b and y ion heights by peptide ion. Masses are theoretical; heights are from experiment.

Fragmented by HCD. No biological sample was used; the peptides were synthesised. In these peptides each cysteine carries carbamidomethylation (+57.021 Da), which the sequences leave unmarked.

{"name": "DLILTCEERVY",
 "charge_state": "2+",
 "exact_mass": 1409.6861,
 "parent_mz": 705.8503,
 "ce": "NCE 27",
 "msms": [[182.081, 15, "y1"], [229.118, 96, "b2"], [281.150, 9, "y2"], [342.202, 100, "b3"], [428.187, 4, "y6^2"], [437.251, 12, "y3"], [455.286, 18, "b4"], [478.711, 7, "y7^2"], [535.253, 11, "y8^2"], [556.334, 9, "b5"], [565.779, 8, "b9^2"], [566.293, 15, "y4"], [591.795, 11, "y9^2"], [695.336, 14, "y5"], [855.367, 46, "y6"], [956.414, 99, "y7"], [974.450, 1, "b8"], [1069.498, 82, "y8"], [1130.551, 9, "b9"], [1182.582, 11, "y9"], [1229.620, 5, "b10"]]}

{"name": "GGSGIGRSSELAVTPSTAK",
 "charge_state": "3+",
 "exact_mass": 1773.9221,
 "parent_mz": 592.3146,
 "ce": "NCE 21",
 "msms": [[147.113, 6, "y1"], [252.145, 7, "y5^2"], [352.203, 9, "y7^2"], [372.188, 8, "b5"], [387.721, 9, "y8^2"], [444.263, 12, "y9^2"], [444.712, 7, "b10^2"], [501.254, 34, "b11^2"], [503.282, 59, "y5"], [536.773, 92, "b12^2"], [586.307, 100, "b13^2"], [604.330, 86, "y6"], [636.831, 16, "b14^2"], [702.378, 43, "y14^2"], [703.398, 95, "y7"], [774.436, 59, "y8"], [787.431, 15, "y16^2"], [888.417, 26, "b10"], [1001.501, 10, "b11"], [1072.538, 19, "b12"]]}

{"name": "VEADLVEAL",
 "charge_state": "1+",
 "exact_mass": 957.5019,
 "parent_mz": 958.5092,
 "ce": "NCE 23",
 "msms": [[132.102, 1, "y1"], [203.139, 1, "y2"], [229.118, 7, "b2"], [300.155, 11, "b3"], [332.182, 3, "y3"], [415.182, 14, "b4"], [431.250, 6, "y4"], [528.266, 94, "b5"], [544.334, 5, "y5"], [627.335, 100, "b6"], [659.361, 2, "y6"], [730.398, 5, "y7"], [756.377, 72, "b7"], [827.415, 81, "b8"]]}

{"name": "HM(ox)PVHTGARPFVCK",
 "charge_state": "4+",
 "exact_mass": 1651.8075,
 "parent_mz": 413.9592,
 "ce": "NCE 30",
 "msms": [[147.113, 12, "y1"], [285.102, 22, "b2"], [307.143, 15, "y2"], [309.644, 21, "b5^2"], [335.168, 5, "b9^3"], [391.538, 20, "y10^3"], [403.721, 8, "y6^2"], [406.212, 9, "y3"], [416.542, 5, "b11^3"], [449.564, 10, "b12^3"], [456.912, 19, "y12^3"], [467.750, 33, "y8^2"], [481.223, 25, "b4"], [502.908, 17, "b13^3"], [505.923, 8, "y13^3"], [518.274, 100, "y9^2"], [586.803, 20, "y10^2"], [636.338, 6, "y11^2"], [650.333, 6, "y5"]]}

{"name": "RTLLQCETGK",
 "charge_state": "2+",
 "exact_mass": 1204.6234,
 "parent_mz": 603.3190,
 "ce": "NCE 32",
 "msms": [[147.113, 44, "y1"], [204.134, 92, "y2"], [258.156, 5, "b2"], [305.182, 81, "y3"], [306.695, 15, "b5^2"], [371.240, 18, "b3"], [386.710, 7, "b6^2"], [434.225, 12, "y4"], [451.232, 2, "b7^2"], [484.324, 50, "b4"], [501.755, 7, "b8^2"], [612.383, 82, "b5"], [722.314, 13, "y6"], [772.413, 36, "b6"], [835.398, 9, "y7"], [901.456, 100, "b7"], [948.482, 6, "y8"], [1002.504, 46, "b8"], [1049.530, 9, "y9"], [1059.525, 50, "b9"]]}

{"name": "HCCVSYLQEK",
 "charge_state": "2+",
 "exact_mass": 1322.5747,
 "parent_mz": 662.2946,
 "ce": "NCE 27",
 "msms": [[147.113, 28, "y1"], [276.155, 37, "y2"], [298.097, 100, "b2"], [322.618, 1, "b5^2"], [404.149, 5, "b6^2"], [404.214, 27, "y3"], [458.127, 11, "b3"], [460.691, 12, "b7^2"], [517.298, 23, "y4"], [524.721, 2, "b8^2"], [557.196, 25, "b4"], [589.242, 4, "b9^2"], [593.765, 46, "y9^2"], [644.228, 15, "b5"], [680.361, 14, "y5"], [767.393, 34, "y6"], [807.291, 39, "b6"], [866.462, 22, "y7"], [920.375, 42, "b7"], [1026.492, 76, "y8"], [1048.434, 28, "b8"], [1177.476, 22, "b9"], [1186.523, 67, "y9"]]}

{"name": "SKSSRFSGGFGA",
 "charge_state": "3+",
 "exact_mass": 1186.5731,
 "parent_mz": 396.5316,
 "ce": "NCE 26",
 "msms": [[147.076, 100, "y2"], [216.134, 12, "b2"], [447.725, 75, "b9^2"], [521.259, 41, "b10^2"], [549.770, 49, "b11^2"], [550.778, 7, "y11^2"], [693.368, 8, "b6"], [798.389, 19, "y8"], [885.421, 6, "y9"], [894.443, 59, "b9"]]}